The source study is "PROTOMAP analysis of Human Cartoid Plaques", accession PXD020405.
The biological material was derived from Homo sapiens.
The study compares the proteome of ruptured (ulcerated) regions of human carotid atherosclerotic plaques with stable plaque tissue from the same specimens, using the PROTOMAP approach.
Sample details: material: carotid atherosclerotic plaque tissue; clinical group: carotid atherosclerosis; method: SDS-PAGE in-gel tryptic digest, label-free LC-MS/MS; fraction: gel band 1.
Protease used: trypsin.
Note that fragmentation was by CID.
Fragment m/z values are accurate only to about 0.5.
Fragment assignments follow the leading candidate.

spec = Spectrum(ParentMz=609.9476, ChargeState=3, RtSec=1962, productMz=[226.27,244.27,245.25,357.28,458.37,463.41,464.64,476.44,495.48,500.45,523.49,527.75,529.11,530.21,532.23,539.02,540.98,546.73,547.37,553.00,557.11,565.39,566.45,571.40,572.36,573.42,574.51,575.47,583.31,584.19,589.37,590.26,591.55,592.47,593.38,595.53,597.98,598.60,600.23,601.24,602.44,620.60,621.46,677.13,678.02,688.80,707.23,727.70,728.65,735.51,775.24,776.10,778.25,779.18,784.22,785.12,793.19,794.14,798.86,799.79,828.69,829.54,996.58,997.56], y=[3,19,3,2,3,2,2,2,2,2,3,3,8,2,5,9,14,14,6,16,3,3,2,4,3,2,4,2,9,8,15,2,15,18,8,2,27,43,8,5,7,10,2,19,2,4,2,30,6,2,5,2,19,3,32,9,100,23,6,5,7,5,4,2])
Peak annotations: y2+ 244.27, y9++ 495.48, y10++ 539.02, y11++ 620.60, y12++ 677.13, y13++ 727.70, y14++ 778.25, y15++ 828.69, b6+ 589.37, b15++ 793.19, b15+++ 529.11, y2-H2O+ 226.27, y5-H2O+ 592.47, b4-H2O+ 357.28, b6-H2O+ 571.40, b15-H2O++ 784.22, b6+ M+1 590.26
Suggested sequence: GDTTTLYSQGGHGHD[Carbamidomethyl]PK 0.25; alternatively GDTTTLYSQGGH[Carbamidomethyl]GHDPK 0.25; alternatively GDTTTLYSQGGHGH[Carbamidomethyl]DPK 0.25
Too few site-determining ions to place the modification firmly.